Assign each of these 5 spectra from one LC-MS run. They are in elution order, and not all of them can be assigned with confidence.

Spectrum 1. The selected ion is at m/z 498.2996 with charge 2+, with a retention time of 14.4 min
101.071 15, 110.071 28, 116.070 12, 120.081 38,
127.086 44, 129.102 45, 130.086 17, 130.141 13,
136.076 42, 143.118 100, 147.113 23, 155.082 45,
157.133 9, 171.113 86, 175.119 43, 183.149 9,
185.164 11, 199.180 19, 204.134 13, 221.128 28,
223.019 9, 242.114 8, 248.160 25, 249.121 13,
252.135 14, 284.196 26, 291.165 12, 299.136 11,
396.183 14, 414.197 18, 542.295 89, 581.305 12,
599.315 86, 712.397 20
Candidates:
1. AVILGPPGSGK [95%]
Precursor mass error: +3.5 ppm
Explained intensity: 65%
Backbone bonds with an ion: 7 of 10
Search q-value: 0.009
Residues whose order the peaks leave open: A1-V2, P6-G8
Annotation: 143.118 -> a2; 542.295 -> y6; 599.315 -> y7; 171.113 -> b2; 129.102 -> y1-H2O; 155.082 -> int GP; 127.086 -> int GP-CO; 284.196 -> b3; 147.113 -> y1; 712.397 -> y8; 130.086 -> y1-NH3; 252.135 -> int GPP; 204.134 -> y2; 291.165 -> y3; 581.305 -> y7-H2O; 299.136 -> int PGSG; 242.114 -> int PGS

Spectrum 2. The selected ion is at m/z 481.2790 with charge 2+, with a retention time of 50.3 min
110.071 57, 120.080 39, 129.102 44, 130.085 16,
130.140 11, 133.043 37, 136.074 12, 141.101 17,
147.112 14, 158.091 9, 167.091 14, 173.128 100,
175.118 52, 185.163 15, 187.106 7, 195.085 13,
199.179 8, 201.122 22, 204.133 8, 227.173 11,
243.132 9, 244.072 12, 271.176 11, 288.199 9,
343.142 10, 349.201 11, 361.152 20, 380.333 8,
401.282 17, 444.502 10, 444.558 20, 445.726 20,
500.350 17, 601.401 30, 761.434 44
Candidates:
1. SLC[Carbamidomethyl]TVLLR [95%]
Precursor mass error: +0.8 ppm
Explained intensity: 53%
Backbone bonds with an ion: 6 of 7
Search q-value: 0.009
Residues whose order the peaks leave open: S1-L2
Annotation: 173.128 -> a2; 175.118 -> y1; 761.434 -> y6; 133.043 -> imm. C(cam); 601.401 -> y5; 201.122 -> b2; 361.152 -> b3; 401.282 -> y3; 500.350 -> y4; 271.176 -> y2-NH3; 227.173 -> int LL; 343.142 -> b3-H2O; 288.199 -> y2; 158.091 -> y1-NH3; 199.179 -> int LL-CO

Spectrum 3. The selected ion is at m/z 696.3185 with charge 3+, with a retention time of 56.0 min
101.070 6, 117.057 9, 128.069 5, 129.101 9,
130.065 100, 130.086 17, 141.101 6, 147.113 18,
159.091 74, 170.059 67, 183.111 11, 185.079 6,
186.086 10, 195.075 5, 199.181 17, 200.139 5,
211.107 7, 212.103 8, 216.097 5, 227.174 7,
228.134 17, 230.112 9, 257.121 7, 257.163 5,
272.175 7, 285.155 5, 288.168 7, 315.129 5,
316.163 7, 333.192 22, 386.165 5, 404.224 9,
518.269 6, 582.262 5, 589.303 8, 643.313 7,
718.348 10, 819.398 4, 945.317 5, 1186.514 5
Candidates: unidentified

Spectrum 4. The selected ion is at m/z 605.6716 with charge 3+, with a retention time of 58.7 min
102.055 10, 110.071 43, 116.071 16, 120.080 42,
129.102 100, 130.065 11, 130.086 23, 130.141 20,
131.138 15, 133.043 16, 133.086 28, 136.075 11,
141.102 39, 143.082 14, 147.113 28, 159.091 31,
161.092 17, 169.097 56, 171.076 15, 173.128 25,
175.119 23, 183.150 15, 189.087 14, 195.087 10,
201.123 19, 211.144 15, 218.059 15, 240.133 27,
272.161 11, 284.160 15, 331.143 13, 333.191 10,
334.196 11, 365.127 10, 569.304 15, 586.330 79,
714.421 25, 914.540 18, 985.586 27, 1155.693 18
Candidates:
1. IPAAFC[Carbamidomethyl]GLASLKPTVNR [90%]
Precursor mass error: +3.1 ppm
Explained intensity: 37%
Backbone bonds with an ion: 7 of 16
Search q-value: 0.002
Residues whose order the peaks leave open: I1-P2, A3-C6, G7-L8, S10-L11, P13-N16
Annotation: 586.330 -> y5; 120.080 -> imm. F; 240.133 -> int PAA; 985.586 -> y9; 714.421 -> y6; 175.119 -> y1; 1155.693 -> y11; 914.540 -> y8; 133.043 -> imm. C(cam); 211.144 -> b2; 183.150 -> a2; 569.304 -> y5-NH3; 331.143 -> int C[Carbamidomethyl]GL; 272.161 -> int LAS; 365.127 -> int FC[Carbamidomethyl]G

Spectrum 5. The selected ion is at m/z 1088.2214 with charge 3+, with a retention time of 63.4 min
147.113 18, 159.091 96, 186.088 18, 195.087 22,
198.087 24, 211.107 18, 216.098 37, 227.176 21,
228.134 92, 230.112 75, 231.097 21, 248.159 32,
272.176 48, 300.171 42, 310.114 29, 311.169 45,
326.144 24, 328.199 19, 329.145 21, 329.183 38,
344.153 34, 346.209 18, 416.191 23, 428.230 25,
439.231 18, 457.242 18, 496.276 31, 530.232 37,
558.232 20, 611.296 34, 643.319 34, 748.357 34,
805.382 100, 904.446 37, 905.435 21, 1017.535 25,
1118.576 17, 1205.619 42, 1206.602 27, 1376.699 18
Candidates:
1. INTQWLLTSGTTEANAWK[Acetyl]STLVGHDTFTK [99%]
Precursor mass error: +3.6 ppm
Explained intensity: 89%
Backbone bonds with an ion: 14 of 28
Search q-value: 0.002
Residues whose order the peaks leave open: I1-N2, L6-K18, T26-F27
Annotation: 805.382 -> y7; 159.091 -> imm. W; 228.134 -> b2; 230.112 -> int TQ; 272.176 -> int WL-CO; 311.169 -> b3-H2O; 1205.619 -> y11; 300.171 -> int WL; 329.183 -> b3; 530.232 -> int NTQW; 216.098 -> int NT; 904.446 -> y8; 344.153 -> int NTQ; 611.296 -> y5; 643.319 -> b5; 748.357 -> y6; 248.159 -> y2; 496.276 -> y4; 310.114 -> int GHD; 428.230 -> int QWL; 1017.535 -> y9; 198.087 -> int NT-H2O; 326.144 -> int NTQ-H2O; 416.191 -> int TQW; 195.087 -> int GH; 231.097 -> int TE; 227.176 -> int LL; 211.107 -> b2-NH3; 457.242 -> b4; 439.231 -> b4-H2O; 147.113 -> y1; 186.088 -> int AN; 1118.576 -> y10

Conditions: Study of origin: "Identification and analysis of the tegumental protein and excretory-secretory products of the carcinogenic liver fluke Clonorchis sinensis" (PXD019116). The study covers Rattus norvegicus and Clonorchis sinensis. Sample conditions: time: adult stage. Protein cleavage by trypsin. For these measurements the instrument was LTQ Orbitrap Elite.